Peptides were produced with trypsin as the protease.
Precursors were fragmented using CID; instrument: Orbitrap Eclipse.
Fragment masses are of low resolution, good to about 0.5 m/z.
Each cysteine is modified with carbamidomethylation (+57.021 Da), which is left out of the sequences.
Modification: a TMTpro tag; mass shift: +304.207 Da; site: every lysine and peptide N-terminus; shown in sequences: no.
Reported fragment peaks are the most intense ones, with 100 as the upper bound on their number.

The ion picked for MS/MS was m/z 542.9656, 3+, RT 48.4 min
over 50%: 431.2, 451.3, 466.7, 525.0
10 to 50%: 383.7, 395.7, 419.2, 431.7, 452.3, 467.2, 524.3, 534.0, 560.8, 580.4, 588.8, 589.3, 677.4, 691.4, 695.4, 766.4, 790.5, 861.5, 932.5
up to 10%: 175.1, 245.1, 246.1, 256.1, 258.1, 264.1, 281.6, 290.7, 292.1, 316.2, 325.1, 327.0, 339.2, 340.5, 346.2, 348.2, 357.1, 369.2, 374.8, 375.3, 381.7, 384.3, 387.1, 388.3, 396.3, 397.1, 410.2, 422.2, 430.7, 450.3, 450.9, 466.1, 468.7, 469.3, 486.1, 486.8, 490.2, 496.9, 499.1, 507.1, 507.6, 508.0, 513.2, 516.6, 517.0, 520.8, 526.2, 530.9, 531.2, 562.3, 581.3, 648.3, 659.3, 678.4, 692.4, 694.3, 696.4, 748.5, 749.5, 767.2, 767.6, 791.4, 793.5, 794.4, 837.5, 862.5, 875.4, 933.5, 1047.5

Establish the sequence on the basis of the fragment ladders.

A precursor at m/z 542.9656 with charge 3+ means a neutral mass of 1625.875 Da.

Here is the y series, read from the C-terminus and starting from water plus a proton (19.018):
y1 451.3: +432.3 = K(+304.21)
y2 580.4: +129.1 = E
y3 695.4: +115.0 = D
y4 766.4: +71.0 = A
y5 837.5: +71.1 = A
The whole peptide (MH+) lies 789.4 above the last y ion, matching a gap of unknown composition

b series, N-terminal end first, starting from the mass of a proton (1.007):
b 691.4: +690.4 = a gap of unknown composition
b 790.5: +99.1 = V
b 861.5: +71.0 = A
b 932.5: +71.0 = A
Interval from the last b ion to the full peptide (MH+ less H2O): 676.4 = a gap of unknown composition

What the steps support is [690.4]VAADEK; they leave the rest open.

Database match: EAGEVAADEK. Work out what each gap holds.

- (tmtpro)-EAGE: calculated 690.351, observed 690.4
Calculated mass 1625.876 Da; observed 1625.875 Da.

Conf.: 99%
Fragment assignments: {"b6++": 431.2, "b7++": 466.7, "y1+": 451.3, "b9++": 588.8, "y3+": 695.4, "y2+": 580.4, "b5++": 395.7, "b5+": 790.5, "b8++ or y7-H2O++": 524.3, "y4+": 766.4, "b6+": 861.5, "y5++": 419.2, "y4++": 383.7, "y3-H2O+": 677.4, "b4+": 691.4, "b7+": 932.5, "y1+ isotope": 452.3, "y3+ isotope": 696.4, "y4-H2O+": 748.5, "b5+ isotope": 791.4, "y2+ isotope": 581.3, "b7+ isotope": 933.5, "b6+ isotope": 862.5, "y6++": 468.7, "y3++": 348.2, "y2++": 290.7, "b4+ isotope": 692.4, "y5+": 837.5, "y4+ isotope": 767.2}